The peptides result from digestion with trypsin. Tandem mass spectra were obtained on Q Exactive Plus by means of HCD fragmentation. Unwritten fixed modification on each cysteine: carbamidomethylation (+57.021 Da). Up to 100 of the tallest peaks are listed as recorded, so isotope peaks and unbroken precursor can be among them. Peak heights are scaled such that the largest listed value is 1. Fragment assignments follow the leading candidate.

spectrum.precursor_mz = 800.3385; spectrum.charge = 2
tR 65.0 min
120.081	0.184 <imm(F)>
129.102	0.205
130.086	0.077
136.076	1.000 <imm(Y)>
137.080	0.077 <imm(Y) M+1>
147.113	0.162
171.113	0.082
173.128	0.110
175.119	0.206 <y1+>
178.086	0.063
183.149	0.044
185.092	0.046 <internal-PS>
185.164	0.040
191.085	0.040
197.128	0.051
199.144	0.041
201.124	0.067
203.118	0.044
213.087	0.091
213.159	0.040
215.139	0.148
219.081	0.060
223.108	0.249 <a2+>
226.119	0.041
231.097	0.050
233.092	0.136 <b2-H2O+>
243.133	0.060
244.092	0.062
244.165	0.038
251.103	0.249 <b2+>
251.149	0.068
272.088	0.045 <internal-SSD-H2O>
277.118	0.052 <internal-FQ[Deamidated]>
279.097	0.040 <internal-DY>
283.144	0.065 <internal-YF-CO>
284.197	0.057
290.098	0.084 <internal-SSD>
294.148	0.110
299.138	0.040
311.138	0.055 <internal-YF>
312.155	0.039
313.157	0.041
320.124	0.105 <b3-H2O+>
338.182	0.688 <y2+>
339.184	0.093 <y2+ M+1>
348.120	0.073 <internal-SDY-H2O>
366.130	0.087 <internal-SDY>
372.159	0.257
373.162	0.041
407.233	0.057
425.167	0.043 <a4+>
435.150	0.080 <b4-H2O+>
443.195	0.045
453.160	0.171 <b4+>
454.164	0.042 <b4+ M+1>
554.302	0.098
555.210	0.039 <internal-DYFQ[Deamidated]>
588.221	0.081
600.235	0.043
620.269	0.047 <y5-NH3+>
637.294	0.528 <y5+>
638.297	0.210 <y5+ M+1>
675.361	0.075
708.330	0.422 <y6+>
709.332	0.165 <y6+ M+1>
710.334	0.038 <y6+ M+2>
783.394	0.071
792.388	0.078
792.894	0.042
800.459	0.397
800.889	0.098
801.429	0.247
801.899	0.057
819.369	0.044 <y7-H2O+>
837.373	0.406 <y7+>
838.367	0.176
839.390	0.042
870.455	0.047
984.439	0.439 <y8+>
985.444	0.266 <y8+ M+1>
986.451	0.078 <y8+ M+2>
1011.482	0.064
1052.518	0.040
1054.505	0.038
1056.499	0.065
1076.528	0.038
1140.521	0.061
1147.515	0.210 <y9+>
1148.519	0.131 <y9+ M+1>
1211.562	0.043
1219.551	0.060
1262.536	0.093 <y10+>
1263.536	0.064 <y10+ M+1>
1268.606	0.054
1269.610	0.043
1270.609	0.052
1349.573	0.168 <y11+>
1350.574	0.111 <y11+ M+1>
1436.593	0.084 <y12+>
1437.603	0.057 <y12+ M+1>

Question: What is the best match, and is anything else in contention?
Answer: YSSDYFQ[Deamidated]APSDYR
How sure: 99%

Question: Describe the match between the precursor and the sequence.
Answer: theoretical_mz=800.3335; error=+6.2 ppm.

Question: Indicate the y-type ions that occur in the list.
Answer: y1, y2, y5, y6, y7, y8, y9, y10, y11 and y12.

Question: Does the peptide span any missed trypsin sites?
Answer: No missed sites.